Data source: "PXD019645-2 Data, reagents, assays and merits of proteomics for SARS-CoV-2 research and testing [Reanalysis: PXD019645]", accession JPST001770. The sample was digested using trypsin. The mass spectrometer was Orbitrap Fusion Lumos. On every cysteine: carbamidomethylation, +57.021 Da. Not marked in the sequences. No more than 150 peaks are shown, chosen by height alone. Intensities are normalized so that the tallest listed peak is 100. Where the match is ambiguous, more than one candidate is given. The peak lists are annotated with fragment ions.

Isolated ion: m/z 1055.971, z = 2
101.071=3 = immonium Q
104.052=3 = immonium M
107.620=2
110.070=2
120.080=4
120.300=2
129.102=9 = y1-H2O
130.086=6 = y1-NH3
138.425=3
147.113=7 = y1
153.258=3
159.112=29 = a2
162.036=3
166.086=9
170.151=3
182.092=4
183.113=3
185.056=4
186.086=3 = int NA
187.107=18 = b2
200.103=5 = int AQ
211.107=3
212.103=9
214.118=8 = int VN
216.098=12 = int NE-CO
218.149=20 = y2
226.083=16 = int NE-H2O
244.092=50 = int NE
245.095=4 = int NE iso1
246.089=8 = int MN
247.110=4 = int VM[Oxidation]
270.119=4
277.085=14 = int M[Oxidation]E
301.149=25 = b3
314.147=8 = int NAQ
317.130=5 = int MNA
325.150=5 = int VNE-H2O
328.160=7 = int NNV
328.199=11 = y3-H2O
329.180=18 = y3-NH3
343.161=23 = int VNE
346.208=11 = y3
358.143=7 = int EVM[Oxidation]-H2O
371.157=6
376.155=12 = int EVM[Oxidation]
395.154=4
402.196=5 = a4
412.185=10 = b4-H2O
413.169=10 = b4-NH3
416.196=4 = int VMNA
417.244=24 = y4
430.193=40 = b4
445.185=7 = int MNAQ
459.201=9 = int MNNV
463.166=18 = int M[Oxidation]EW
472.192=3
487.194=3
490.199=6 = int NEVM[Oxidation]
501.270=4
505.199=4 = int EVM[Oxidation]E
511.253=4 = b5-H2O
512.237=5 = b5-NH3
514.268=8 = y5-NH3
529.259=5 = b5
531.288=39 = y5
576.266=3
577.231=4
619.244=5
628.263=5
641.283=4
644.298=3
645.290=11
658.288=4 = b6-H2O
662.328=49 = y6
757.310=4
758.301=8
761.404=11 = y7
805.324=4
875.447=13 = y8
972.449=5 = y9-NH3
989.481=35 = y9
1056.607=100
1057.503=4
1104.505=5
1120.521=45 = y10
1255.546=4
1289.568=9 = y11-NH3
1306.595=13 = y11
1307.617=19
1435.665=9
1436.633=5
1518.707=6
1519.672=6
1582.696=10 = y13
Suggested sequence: SVNEVM[Oxidation]EWMNNVMNAQAK
Estimated confidence: 0.99
PTMs: oxidation on M6 | Calculated mass: 2109.9282 Da | Backbone bonds with an ion: 15 of 17 | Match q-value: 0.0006 | Order taken from the database: S1-V2, M6-E7